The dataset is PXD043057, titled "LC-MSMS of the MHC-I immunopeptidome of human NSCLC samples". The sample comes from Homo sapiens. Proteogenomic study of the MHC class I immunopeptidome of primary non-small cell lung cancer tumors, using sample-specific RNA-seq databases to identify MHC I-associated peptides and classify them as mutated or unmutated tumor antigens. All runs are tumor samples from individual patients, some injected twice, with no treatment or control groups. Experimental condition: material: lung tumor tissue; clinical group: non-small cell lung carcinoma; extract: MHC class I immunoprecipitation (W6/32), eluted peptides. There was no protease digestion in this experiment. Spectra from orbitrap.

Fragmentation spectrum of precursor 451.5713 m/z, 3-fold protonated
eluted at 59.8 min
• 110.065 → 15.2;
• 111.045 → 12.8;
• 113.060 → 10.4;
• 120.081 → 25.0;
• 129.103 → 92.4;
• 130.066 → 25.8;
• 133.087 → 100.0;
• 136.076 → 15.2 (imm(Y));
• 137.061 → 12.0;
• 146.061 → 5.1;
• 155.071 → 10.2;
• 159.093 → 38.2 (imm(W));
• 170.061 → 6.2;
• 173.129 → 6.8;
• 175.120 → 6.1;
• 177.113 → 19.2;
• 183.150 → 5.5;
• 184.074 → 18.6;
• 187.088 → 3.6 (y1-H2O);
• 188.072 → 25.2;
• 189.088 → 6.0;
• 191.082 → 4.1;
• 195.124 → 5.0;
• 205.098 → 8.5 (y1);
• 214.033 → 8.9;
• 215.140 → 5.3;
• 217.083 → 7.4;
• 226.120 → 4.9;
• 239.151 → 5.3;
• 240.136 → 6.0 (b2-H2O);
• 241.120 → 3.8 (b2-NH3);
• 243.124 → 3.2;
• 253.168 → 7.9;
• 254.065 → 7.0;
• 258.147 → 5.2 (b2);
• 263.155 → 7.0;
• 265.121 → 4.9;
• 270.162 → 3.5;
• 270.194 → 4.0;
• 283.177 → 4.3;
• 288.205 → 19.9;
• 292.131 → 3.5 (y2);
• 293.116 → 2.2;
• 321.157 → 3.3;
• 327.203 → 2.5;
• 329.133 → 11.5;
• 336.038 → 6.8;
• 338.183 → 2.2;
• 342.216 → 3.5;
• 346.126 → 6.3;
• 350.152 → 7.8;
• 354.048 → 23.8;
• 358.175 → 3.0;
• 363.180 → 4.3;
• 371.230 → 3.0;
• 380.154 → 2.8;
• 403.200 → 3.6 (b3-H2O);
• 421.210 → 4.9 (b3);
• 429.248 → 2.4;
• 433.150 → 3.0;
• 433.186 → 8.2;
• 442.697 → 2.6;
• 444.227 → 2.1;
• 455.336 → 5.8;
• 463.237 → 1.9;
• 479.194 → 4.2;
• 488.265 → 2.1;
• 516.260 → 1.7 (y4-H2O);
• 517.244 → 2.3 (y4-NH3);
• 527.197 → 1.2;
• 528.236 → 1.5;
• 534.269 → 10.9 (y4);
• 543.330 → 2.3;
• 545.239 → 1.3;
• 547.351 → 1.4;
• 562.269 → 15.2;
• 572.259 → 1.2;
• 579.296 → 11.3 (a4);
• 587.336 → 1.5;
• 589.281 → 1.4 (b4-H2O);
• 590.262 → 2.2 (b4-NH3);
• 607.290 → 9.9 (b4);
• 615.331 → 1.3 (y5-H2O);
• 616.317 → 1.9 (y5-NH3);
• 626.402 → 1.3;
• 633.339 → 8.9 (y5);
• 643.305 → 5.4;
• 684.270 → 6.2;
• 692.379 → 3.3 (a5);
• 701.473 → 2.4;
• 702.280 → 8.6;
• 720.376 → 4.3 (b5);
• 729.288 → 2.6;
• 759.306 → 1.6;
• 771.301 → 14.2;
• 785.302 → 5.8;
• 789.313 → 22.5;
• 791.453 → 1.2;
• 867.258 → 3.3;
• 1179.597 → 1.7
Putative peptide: KEYWLVKNSW
Assignment confidence: near certain
Modifications: none
Calculated monoisotopic mass: 1351.6925 Da
Intensity explained: 17%
Bond coverage: 7 of 9
Precursor neutral mass: 1351.692 Da
Order not shown by the fragments: K1-E2, K7-N8